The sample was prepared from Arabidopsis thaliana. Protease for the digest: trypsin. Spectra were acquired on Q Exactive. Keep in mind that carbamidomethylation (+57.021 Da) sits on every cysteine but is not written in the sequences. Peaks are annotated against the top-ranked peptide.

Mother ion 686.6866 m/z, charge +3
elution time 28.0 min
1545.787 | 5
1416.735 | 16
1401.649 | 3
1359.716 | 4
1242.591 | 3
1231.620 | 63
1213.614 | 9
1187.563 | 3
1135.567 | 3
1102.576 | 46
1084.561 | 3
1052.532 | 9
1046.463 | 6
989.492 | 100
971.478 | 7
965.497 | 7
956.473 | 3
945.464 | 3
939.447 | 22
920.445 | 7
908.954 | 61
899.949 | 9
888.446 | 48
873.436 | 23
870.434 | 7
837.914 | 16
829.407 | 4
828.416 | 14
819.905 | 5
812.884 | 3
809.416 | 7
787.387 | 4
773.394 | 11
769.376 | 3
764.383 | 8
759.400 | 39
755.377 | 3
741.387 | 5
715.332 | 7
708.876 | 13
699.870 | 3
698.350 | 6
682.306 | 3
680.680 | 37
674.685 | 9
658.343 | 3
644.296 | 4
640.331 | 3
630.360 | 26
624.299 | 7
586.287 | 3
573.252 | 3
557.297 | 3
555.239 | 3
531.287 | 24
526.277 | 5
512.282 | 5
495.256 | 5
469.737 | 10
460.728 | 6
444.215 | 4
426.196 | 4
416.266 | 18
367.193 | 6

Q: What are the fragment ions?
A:
y3 416.266
b9-H2O^2+ 469.737
y8^2+ 495.256
b10-H2O^2+ 526.277
y4 531.287
b6-H2O 624.299
y5 630.360
prec-H2O^3+ 680.680
b7-NH3 682.306
y12-H2O^2+ 699.870
y12^2+ 708.876
y6-H2O 741.387
b14-H2O^2+ 755.377
y6 759.400
b14^2+ 764.383
y13^2+ 773.394
b8-H2O 809.416
b15-H2O^2+ 812.884
y14-NH3^2+ 829.407
y14^2+ 837.914
y7-H2O 870.434
y15^2+ 873.436
y7 888.446
y16-H2O^2+ 899.949
y16^2+ 908.954
b9-NH3 939.447
b9 956.473
y17^2+ 965.497
y8-H2O 971.478
y8 989.492
b10-NH3 1052.532
y9-H2O 1084.561
y9 1102.576
y10-H2O 1213.614
y10 1231.620
y11 1359.716
y12 1416.735
y13 1545.787

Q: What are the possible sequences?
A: QLAAEEGKEITEEVDIQR (confident, 99%)

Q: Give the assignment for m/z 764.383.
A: Peak at m/z 764.383, assigned b14^2+: the first 14 residues (QLAAEEGKEITEEV), charge 2+.

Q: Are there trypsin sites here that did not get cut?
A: The number of missed sites is 1: after K8.

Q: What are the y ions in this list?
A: y3, y4, y5, y6, y7, y8, y9, y10, y11, y12, y13, y14, y15, y16 and y17.

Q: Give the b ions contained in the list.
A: b9 and b14.